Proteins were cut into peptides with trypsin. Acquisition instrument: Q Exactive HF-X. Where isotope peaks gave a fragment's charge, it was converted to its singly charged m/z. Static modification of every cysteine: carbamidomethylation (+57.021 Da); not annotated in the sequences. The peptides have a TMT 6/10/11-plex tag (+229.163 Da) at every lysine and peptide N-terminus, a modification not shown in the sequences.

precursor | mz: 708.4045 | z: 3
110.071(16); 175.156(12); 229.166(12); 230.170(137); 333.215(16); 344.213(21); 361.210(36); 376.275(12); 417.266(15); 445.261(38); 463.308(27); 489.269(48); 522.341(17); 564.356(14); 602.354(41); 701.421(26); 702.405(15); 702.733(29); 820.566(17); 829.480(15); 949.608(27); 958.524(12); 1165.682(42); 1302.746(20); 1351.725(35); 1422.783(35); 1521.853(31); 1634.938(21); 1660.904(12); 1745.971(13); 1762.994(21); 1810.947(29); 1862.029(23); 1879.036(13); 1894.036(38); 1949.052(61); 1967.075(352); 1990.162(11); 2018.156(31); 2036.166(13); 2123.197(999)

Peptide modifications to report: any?
No reportable modification.

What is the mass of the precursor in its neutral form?
M = (m/z − 1.00728) × 3 = 2122.192 Da.

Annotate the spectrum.
230.17,cleaved tag
333.22,a1
361.21,b1
463.31,y2
489.27,b2
602.35,b3
701.42,b4
702.41,prec-H2O 3+
702.73,prec-NH3 3+
820.57,y3
829.48,b5
949.61,y4
958.52,b6
1165.68,y6
1422.78,y8
1521.85,y9
1634.94,y10
1660.90,b10
1745.97,y11-NH3
1762.99,y11
1990.16,a11
2018.16,b11
2123.20,prec

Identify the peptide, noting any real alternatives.
MQLVQESEEKKS, 99%

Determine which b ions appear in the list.
b1, b2, b3, b4, b5, b6, b10 and b11.

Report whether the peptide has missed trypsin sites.
The peptide has 2, after K10 and K11.

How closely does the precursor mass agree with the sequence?
Error in ppm: +0.2 (calculated m/z 708.4044).